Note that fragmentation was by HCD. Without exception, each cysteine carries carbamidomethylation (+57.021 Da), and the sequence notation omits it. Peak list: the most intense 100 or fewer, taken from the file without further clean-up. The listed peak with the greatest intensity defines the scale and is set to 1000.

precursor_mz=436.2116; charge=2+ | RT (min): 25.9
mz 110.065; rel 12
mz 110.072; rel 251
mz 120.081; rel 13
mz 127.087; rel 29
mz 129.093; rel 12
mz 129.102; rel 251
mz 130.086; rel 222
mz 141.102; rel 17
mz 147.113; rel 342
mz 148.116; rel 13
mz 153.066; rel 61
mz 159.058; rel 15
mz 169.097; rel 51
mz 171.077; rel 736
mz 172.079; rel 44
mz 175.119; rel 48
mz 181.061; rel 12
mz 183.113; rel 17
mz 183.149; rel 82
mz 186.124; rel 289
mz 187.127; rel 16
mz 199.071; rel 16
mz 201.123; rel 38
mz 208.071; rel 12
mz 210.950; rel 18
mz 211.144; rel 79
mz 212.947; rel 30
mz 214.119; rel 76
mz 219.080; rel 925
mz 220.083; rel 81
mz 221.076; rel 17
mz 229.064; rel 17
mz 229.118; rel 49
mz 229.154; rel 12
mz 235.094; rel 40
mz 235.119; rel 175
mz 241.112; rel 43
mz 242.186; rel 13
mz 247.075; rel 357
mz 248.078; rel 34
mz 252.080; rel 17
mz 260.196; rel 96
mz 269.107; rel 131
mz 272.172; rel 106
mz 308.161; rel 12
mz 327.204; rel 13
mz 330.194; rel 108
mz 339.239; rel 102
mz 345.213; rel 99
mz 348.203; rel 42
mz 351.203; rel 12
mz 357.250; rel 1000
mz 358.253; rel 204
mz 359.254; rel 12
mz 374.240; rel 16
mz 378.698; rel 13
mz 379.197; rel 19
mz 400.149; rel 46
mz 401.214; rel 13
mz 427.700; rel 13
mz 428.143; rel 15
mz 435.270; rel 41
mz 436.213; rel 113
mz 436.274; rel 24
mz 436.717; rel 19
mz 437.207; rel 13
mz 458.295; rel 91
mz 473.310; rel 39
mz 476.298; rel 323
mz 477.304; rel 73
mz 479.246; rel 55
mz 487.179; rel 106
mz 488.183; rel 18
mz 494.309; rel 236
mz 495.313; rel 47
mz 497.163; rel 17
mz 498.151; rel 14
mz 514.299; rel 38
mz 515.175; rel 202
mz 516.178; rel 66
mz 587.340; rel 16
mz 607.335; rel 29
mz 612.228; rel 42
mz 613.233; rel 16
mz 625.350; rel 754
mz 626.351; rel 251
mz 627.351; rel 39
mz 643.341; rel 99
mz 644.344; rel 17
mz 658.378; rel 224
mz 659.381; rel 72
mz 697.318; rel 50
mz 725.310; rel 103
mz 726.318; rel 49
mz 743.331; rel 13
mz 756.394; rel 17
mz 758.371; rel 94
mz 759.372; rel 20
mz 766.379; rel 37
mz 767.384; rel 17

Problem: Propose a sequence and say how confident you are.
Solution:
#1 DMMHPLK	99%

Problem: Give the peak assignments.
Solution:
- 147.113: y1
- 260.196: y2
- 357.250: y3
- 494.309: y4
- 625.350: y5
- 756.394: y6
- 378.698: y6²⁺
- 247.075: b2
- 515.175: b4
- 612.228: b5
- 725.310: b6
- 129.102: y1-H2O
- 130.086: y1-NH3
- 242.186: y2-H2O
- 339.239: y3-H2O
- 476.298: y4-H2O
- 229.064: b2-H2O
- 497.163: b4-H2O
- 219.080: a2
- 487.179: a4
- 697.318: a6
- 427.700: prec-NH3²⁺
- 436.213: prec²⁺
- 183.149: internal PL-CO
- 211.144: internal PL
- 235.119: internal HP
- 241.112: internal MH-CO
- 269.107: internal MH
- 348.203: internal HPL
- 400.149: internal MMH
- 479.246: internal MHPL
- 110.072: imm H
- 148.116: y1 isotope
- 220.083: a2 isotope
- 248.078: b2 isotope
- 358.253: y3 isotope
- 359.254: y3 2nd isotope
- 436.717: prec²⁺ isotope
- 477.304: y4-H2O isotope
- 488.183: a4 isotope
- 495.313: y4 isotope
- 516.178: b4 isotope
- 613.233: b5 isotope
- 626.351: y5 isotope
- 627.351: y5 2nd isotope
- 726.318: b6 isotope

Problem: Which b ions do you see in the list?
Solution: b2, b4, b5 and b6.

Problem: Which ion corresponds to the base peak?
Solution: You are looking at y3 at m/z 357.250, which corresponds to the last 3 residues (PLK), charge 1+.